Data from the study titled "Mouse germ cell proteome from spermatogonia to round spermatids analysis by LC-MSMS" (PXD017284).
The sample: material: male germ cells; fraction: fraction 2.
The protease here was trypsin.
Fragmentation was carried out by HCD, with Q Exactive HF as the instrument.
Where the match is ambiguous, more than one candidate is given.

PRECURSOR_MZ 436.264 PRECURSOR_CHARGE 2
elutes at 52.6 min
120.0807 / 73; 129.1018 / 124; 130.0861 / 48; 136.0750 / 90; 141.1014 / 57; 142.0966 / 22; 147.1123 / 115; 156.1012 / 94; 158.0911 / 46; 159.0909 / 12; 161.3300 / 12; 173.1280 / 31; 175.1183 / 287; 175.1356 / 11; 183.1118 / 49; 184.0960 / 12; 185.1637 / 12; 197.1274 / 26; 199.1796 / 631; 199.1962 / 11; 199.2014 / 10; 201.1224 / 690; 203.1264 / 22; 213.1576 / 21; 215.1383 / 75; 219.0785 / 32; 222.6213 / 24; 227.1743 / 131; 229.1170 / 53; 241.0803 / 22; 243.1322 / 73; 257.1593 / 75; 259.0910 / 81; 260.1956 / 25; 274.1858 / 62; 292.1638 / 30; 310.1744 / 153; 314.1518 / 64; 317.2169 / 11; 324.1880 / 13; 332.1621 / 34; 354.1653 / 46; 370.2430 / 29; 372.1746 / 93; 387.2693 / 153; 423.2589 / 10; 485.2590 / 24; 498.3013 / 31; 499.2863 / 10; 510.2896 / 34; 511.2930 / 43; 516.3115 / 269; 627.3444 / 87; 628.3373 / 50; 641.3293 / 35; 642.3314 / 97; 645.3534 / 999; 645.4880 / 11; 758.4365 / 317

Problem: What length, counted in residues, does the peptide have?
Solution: Length: 7 residues.

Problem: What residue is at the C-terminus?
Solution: Arginine, i.e. R.

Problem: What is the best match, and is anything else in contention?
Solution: LLEELVR - 99%

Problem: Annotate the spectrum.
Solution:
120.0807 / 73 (?); 129.1018 / 124 (?); 130.0861 / 48 (?); 136.0750 / 90 (?); 141.1014 / 57 (?); 142.0966 / 22 (?); 147.1123 / 115 (?); 156.1012 / 94 (?); 158.0911 / 46 (y1-NH3); 159.0909 / 12 (?); 161.3300 / 12 (?); 173.1280 / 31 (?); 175.1183 / 287 (y1); 175.1356 / 11 (?); 183.1118 / 49 (?); 184.0960 / 12 (?); 185.1637 / 12 (internal-LV-CO); 197.1274 / 26 (?); 199.1796 / 631 (a2); 199.1962 / 11 (?); 199.2014 / 10 (?); 201.1224 / 690 (?); 203.1264 / 22 (?); 213.1576 / 21 (internal-LV); 215.1383 / 75 (internal-LE-CO); 219.0785 / 32 (?); 222.6213 / 24 (?); 227.1743 / 131 (b2); 229.1170 / 53 (?); 241.0803 / 22 (internal-EE-H2O); 243.1322 / 73 (internal-LE); 257.1593 / 75 (y2-NH3); 259.0910 / 81 (internal-EE); 260.1956 / 25 (?); 274.1858 / 62 (y2); 292.1638 / 30 (?); 310.1744 / 153 (?); 314.1518 / 64 (?); 317.2169 / 11 (?); 324.1880 / 13 (?); 332.1621 / 34 (?); 354.1653 / 46 (internal-LEE-H2O); 370.2430 / 29 (y3-NH3); 372.1746 / 93 (internal-LEE); 387.2693 / 153 (y3); 423.2589 / 10 (?); 485.2590 / 24 (b4); 498.3013 / 31 (y4-H2O); 499.2863 / 10 (y4-NH3); 510.2896 / 34 (?); 511.2930 / 43 (?); 516.3115 / 269 (y4); 627.3444 / 87 (y5-H2O); 628.3373 / 50 (?); 641.3293 / 35 (?); 642.3314 / 97 (?); 645.3534 / 999 (y5); 645.4880 / 11 (?); 758.4365 / 317 (y6)

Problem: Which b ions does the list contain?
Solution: b2 and b4.